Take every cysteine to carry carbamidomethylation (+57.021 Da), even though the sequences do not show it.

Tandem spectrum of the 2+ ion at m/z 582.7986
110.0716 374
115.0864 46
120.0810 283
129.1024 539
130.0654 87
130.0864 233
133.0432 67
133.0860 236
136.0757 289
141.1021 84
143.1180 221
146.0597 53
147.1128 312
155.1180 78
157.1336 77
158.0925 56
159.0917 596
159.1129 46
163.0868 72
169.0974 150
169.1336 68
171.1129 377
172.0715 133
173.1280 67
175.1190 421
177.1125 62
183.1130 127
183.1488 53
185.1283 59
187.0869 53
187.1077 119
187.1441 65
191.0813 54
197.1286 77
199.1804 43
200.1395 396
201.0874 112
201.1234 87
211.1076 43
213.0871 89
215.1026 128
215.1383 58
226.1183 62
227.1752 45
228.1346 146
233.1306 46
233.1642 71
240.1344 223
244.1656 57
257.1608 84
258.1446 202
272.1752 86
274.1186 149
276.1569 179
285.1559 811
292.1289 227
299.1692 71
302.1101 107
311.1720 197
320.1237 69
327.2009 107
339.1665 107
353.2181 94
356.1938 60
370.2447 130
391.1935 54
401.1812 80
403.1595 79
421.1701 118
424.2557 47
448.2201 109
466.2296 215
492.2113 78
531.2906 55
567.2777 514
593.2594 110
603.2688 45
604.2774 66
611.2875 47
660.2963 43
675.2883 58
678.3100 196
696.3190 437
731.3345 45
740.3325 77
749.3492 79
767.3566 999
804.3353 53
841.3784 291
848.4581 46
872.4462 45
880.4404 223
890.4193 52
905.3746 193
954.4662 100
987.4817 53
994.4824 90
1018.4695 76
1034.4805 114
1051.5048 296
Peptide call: LGNLAETW[Trp->Kynurenin]EK
How sure: 90%
Modified residues: oxidation to kynurenine on W8 | Theoretical neutral mass: 1163.5823 Da | Share of listed intensity explained: 57% | Cleavages seen: 9 of 9 | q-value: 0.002 | Measured neutral mass: 1163.583 Da
Annotated peaks:
y1-H2O 129.1024
y1-NH3 130.0864
a2 143.1180
y1 147.1128
internal LA-CO 157.1336
W immonium 159.0917
b2 171.1129
internal GN 172.0715
internal LA 185.1283
internal NL-CO 200.1395
internal AE 201.0874
internal NL 228.1346
a3 257.1608
y2-H2O 258.1446
internal TW[Trp->Kynurenin]-H2O 274.1186
y2 276.1569
b3 285.1559
internal TW[Trp->Kynurenin] 292.1289
internal NLA 299.1692
internal W[Trp->Kynurenin]E 320.1237
internal GNLA 356.1938
internal ETW[Trp->Kynurenin]-H2O 403.1595
internal ETW[Trp->Kynurenin] 421.1701
y3-H2O 448.2201
y3 466.2296
internal AETW[Trp->Kynurenin] 492.2113
y4 567.2777
y5-H2O 678.3100
y5 696.3190
y6-H2O 749.3492
y6 767.3566
y7 880.4404
y8 994.4824
y9-NH3 1034.4805
y9 1051.5048

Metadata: Species listed for the study: Spodoptera frugiperda and Trichoplusia ni. Sample conditions: strain: Sf21; material: cells; extract: tryptic peptides, high pH reversed-phase prefractionated; method: MaxQuant Andromeda peak list, HCD FTMS. For digestion, trypsin was used. Charge deconvolution was applied to those fragments whose charge was readable.